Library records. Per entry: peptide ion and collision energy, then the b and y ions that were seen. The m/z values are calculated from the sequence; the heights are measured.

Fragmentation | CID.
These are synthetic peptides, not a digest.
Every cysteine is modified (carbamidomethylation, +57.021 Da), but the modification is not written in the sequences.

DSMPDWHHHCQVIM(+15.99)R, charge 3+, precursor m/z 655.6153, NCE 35
203.066 (10) "b2", 322.154 (30) "y2", 334.107 (20) "b3", 411.702 (10) "y6^2+", 435.238 (20) "y3", 480.231 (40) "y7^2+",
534.307 (20) "y4", 546.186 (70) "b5", 548.761 (60) "y8^2+", 572.225 (30) "b9^2+", 617.290 (270) "y9^2+", 662.365 (10) "y5",
710.330 (150) "y10^2+", 716.269 (10) "b11^2+", 732.266 (10) "b6", 765.804 (20) "b12^2+", 767.843 (60) "y11^2+", 816.370 (1000) "y12^2+",
822.396 (40) "y6", 869.325 (20) "b7", 881.890 (60) "y13^2+", 895.863 (20) "b14^2+", 959.455 (20) "y7", 1006.384 (20) "b8",
1096.514 (10) "y8"

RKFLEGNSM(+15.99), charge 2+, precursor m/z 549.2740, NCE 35
166.053 (375) "y1", 253.085 (500) "y2", 285.203 (125) "b2", 366.214 (188) "b6^2+", 424.150 (250) "y4", 432.272 (375) "b3",
466.751 (688) "b8^2+", 666.276 (125) "y6", 674.398 (1000) "b5", 731.420 (188) "b6", 813.345 (125) "y7", 845.463 (625) "b7",
932.495 (812) "b8"

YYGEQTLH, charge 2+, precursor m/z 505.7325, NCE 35
156.077 (10) "y1", 269.161 (10) "y2", 327.134 (250) "b2", 370.208 (30) "y3", 384.155 (30) "b3", 424.201 (50) "y7^2+",
498.267 (40) "y4", 513.198 (10) "b4", 627.310 (40) "y5", 684.331 (1000) "y6", 847.394 (50) "y7"

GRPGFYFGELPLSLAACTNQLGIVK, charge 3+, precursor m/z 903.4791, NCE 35
311.183 (10) "b3", 329.218 (20) "y6^2+", 339.672 (20) "b6^2+", 359.265 (40) "y3", 386.240 (10) "y7^2+", 413.206 (10) "b7^2+",
416.287 (180) "y4", 436.764 (20) "y8^2+", 441.716 (20) "b8^2+", 506.238 (10) "b9^2+", 515.273 (30) "b5", 516.779 (40) "y9^2+",
529.371 (270) "y5", 552.298 (50) "y10^2+", 562.780 (50) "b10^2+", 587.816 (10) "y11^2+", 611.306 (50) "b11^2+", 644.358 (40) "y12^2+",
657.429 (80) "y6", 667.848 (60) "b12^2+", 678.336 (20) "b6", 711.364 (150) "b13^2+", 744.416 (70) "y14^2+", 767.906 (430) "b14^2+",
771.472 (230) "y7", 792.943 (240) "y15^2+", 803.425 (840) "b15^2+", 825.404 (80) "b7", 838.943 (1000) "b16^2+", 849.485 (140) "y16^2+",
872.520 (410) "y8", 882.426 (210) "b8", 914.006 (40) "y17^2+", 918.959 (40) "b17^2+", 942.517 (40) "y18^2+", 969.483 (190) "b18^2+",
1011.468 (70) "b9", 1016.051 (90) "y19^2+", 1026.504 (130) "b19^2+", 1032.551 (570) "y9", 1090.533 (320) "b20^2+", 1097.583 (70) "y20^2+",
1103.588 (470) "y10", 1124.552 (320) "b10", 1147.075 (440) "b21^2+", 1174.625 (290) "y11", 1175.586 (410) "b22^2+", 1199.627 (30) "y22^2+",
1221.605 (20) "b11", 1232.128 (740) "b23^2+", 1248.154 (60) "y23^2+", 1281.662 (460) "b24^2+", 1287.709 (60) "y12", 1334.689 (40) "b12",
1374.741 (40) "y13", 1421.721 (30) "b13", 1534.805 (20) "b14", 1584.878 (20) "y15", 1605.842 (20) "b15", 1676.880 (10) "b16"

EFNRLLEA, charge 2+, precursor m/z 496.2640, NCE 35
219.098 (200) "y2", 277.118 (20) "b2", 332.182 (70) "y3", 387.219 (30) "b6^2+", 445.266 (50) "y4", 451.740 (1000) "b7^2+",
547.262 (40) "b4", 601.367 (10) "y5", 660.346 (60) "b5", 715.410 (50) "y6", 773.430 (380) "b6", 902.473 (20) "b7"